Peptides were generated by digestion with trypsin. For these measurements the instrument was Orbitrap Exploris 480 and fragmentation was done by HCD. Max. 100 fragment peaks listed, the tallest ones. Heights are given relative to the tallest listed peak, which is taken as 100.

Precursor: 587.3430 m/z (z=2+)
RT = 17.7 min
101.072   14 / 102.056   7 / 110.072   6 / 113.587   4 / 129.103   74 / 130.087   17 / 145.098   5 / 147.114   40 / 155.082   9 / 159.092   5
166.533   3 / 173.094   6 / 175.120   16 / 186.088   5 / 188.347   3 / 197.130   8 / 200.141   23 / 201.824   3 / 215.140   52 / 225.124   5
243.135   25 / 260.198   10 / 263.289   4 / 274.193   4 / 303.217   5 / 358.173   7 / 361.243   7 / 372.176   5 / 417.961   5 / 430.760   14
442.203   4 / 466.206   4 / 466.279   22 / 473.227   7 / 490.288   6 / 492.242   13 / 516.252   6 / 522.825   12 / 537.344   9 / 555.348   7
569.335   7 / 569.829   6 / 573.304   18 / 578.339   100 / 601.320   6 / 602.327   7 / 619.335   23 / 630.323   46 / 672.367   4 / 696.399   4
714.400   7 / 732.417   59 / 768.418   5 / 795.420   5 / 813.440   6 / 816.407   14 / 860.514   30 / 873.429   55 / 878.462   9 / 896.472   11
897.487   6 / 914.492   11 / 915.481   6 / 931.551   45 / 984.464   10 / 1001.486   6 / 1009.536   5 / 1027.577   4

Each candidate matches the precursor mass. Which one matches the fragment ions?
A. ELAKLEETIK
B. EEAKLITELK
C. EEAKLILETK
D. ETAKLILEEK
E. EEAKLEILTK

Chosen: A (ELAKLEETIK). How many b and y ions match? 16 for A, 6 for B, 4 for C, 3 for D and 5 for E.

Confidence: almost certain, 99%
Interpreted peaks:
102.056	a1
129.103	y1-H2O
130.087	y1-NH3
147.114	y1
200.141	AK internal
215.140	a2
225.124	b2-H2O
243.135	b2
260.198	y2
361.243	y3
372.176	LEE internal
430.760	y7++
466.279	y8++
473.227	LEET internal
490.288	y4
522.825	y9++
537.344	b5-H2O
555.348	b5
578.339	parent-H2O++
601.320	y5-H2O
619.335	y5
714.400	y6-H2O
732.417	y6
813.440	b7
860.514	y7
896.472	b8-H2O
914.492	b8
931.551	y8
1027.577	b9
Likely co-fragmented peptide: ATQGWGPDSVR [z=2] - b2 173.094, y1 175.120, b4 358.173, y5 573.304, y6 630.323, y7 816.407, y8 873.429, y9 1001.486